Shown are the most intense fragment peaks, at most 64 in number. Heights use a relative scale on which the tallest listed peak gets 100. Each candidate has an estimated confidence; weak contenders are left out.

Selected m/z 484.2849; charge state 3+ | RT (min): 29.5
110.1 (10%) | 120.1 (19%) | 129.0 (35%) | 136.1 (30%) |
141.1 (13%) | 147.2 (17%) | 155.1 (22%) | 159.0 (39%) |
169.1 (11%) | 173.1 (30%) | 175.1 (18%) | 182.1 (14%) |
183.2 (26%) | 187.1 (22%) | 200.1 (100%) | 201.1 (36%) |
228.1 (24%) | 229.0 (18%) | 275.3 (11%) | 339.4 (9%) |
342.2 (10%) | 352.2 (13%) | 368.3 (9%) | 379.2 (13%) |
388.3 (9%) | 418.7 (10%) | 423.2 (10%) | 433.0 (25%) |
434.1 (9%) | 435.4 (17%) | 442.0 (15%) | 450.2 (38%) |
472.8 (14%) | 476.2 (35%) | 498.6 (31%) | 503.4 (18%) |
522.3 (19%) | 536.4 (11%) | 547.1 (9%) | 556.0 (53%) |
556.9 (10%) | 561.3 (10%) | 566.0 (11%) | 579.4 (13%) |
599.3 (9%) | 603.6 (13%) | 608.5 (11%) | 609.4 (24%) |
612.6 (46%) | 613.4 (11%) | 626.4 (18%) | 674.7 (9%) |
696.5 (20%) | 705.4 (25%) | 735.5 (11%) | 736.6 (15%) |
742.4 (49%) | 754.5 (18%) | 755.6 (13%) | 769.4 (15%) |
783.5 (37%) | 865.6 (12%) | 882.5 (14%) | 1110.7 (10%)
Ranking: {"NIIDLQQTHIKK": "confident"}
Modifications: none | Intensity explained: 34% | Cleavages seen: 9 of 11 | Order taken from the database: N1-I2, T8-H9
Annotation:
147.2 → y1
275.3 → y2
388.3 → y3
626.4 → y5
754.5 → y6
882.5 → y7
442.0 → y7(2+)
498.6 → y8(2+)
1110.7 → y9
556.0 → y9(2+)
612.6 → y10(2+)
228.1 → b2
129.0 → y1-H2O
608.5 → y5-H2O
609.4 → y5-NH3
200.1 → a2
110.1 → imm(H)

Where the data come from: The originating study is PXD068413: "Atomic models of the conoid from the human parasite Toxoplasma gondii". This sample is of Toxoplasma gondii origin. Proteolysis: trypsin. Data acquired on Orbitrap Eclipse. Fragment tolerance: 0.5 m/z.